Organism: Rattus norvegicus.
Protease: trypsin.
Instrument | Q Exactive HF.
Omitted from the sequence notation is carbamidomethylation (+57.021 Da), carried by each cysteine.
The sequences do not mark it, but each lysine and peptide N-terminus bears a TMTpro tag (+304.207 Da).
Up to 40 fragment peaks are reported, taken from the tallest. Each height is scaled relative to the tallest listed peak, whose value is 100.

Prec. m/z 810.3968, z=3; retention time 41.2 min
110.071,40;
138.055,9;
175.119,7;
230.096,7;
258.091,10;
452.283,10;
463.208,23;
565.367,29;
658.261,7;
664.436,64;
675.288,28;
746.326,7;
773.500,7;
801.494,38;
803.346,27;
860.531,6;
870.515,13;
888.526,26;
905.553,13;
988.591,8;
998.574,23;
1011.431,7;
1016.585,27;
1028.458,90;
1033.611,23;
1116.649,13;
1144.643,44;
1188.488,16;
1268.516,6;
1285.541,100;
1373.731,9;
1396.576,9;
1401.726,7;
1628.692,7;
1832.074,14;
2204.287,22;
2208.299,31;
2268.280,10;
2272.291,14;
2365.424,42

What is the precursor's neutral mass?
2428.169 Da, found by subtracting 1.00728 from the m/z and multiplying the difference by 3.

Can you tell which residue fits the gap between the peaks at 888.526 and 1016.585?
The two peaks differ by 128.059; this matches glutamine (Q), residue mass 128.059.

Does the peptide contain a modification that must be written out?
Nope.

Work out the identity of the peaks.
110.071 (imm H), 175.119 (y1), 230.096 (int(PC-CO)), 258.091 (int(PC)), 452.283 (b1), 463.208 (y3), 565.367 (b2), 658.261 (y5-NH3), 664.436 (b3), 675.288 (y5), 746.326 (y6), 773.500 (a4), 801.494 (b4), 803.346 (y7), 860.531 (a5), 870.515 (b5-H2O), 888.526 (b5), 988.591 (a6), 998.574 (b6-H2O), 1011.431 (y9-NH3), 1016.585 (b6), 1028.458 (y9), 1116.649 (a7), 1144.643 (b7), 1188.488 (y10), 1268.516 (y11-NH3), 1285.541 (y11), 1373.731 (a9), 1396.576 (y12-NH3), 1401.726 (b9), 1628.692 (y14)

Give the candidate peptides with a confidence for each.
FLVHSQQPCPQGAPDCQR, probability 99%

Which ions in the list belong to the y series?
y1, y3, y5, y6, y7, y9, y10, y11 and y14.